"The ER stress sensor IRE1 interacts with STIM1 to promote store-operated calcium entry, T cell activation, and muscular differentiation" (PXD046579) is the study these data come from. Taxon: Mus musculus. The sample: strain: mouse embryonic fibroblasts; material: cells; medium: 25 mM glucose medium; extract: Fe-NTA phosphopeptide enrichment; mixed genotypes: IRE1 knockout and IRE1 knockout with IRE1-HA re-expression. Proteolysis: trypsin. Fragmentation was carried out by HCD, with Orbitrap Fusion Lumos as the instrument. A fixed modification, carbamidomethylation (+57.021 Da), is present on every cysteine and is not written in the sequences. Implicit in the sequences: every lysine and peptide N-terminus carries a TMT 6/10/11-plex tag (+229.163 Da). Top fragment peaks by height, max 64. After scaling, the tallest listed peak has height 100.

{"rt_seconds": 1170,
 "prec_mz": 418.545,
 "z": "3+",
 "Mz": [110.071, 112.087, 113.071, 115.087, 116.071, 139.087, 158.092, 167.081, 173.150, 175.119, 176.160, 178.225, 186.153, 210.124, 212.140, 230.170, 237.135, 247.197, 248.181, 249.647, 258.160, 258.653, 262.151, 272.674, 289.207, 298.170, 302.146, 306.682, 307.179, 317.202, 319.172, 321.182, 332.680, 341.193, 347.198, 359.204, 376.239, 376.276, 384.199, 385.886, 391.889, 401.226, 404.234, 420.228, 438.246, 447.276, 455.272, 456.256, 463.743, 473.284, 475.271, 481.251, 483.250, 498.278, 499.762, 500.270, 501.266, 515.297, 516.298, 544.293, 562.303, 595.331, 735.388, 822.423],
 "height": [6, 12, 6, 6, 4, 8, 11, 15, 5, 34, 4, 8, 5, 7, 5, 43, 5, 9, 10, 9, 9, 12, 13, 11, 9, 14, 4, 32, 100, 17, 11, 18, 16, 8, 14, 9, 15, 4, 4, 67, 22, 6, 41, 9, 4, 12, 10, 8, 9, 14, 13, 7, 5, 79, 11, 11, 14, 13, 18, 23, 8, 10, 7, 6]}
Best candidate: SSAS[Phospho]PPRSR
Probability correct: 0.99
Modified residues: phosphorylation on S4
Chemical formula: C45[13C]4H86N16[15N]O19P
Calculated monoisotopic mass: 1252.6128 Da
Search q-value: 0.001
From protein: Negative elongation factor E (Nelfe, P19426)
Protein's organism: Mus musculus
Fragment annotation:
175.119: y1
262.151: y2
258.160: y4++
306.682: y5++
317.202: b1
404.234: b2
475.271: b3
158.092: y1-NH3
401.226: y3-NH3
498.278: y4-NH3
595.331: y5-NH3
298.170: y5-NH3++
341.193: y6-H3PO4++
420.228: y8-H3PO4++
544.293: b4-H3PO4
289.207: a1
376.239: a2
447.276: a3
385.886: precursor-H3PO4+++
438.246: internal-PPRS
112.087: imm. R-NH3
230.170: intact tag